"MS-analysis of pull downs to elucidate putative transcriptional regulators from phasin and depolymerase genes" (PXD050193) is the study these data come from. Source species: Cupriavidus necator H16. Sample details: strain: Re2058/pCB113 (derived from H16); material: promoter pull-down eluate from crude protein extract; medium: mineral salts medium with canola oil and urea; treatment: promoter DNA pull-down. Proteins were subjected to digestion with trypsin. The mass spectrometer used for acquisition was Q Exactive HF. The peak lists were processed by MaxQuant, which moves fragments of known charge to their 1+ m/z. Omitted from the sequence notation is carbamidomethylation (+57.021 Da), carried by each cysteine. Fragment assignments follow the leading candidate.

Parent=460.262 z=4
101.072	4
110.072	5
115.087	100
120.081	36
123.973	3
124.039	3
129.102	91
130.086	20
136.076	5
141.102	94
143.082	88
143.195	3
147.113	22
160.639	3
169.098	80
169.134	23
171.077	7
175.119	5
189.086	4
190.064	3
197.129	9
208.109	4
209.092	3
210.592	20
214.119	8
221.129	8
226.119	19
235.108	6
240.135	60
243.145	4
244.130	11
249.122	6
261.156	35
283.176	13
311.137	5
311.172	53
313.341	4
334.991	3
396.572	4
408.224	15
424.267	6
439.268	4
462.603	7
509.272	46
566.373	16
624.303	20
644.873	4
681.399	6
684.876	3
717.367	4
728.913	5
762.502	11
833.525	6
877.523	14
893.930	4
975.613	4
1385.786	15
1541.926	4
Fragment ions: a(2) (115.087), imm. F (120.081), y(1)-18 (129.102), y(1)-17 (130.086), internal AP-28 (141.102), b(2) (143.082), y(1) (147.113), internal AP (169.098), internal PV-28 (169.134), internal PV (197.129), internal AAA (214.119), internal TF-28 (221.129), b(3) (240.135), y(2)-18 (243.145), y(2)-17 (244.130), internal TF (249.122), y(2) (261.156), a(4) (283.176), b(4) (311.172), y(3) (408.224), internal PVAR (424.267), y(12)^3 (462.603), y(4) (509.272), y(5) (624.303), y(11)^2 (644.873), y(13)^2 (728.913), y(12) (1385.786)
Proposed sequence: AAPAAAPVARPLKDTFNK
ID confidence: 0.99
Mods: none
Molecular formula: C83H136N24O23
Cleavages seen: 11 of 17
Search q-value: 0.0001
Species: Cupriavidus necator
Precursor neutral mass: 1837.019 Da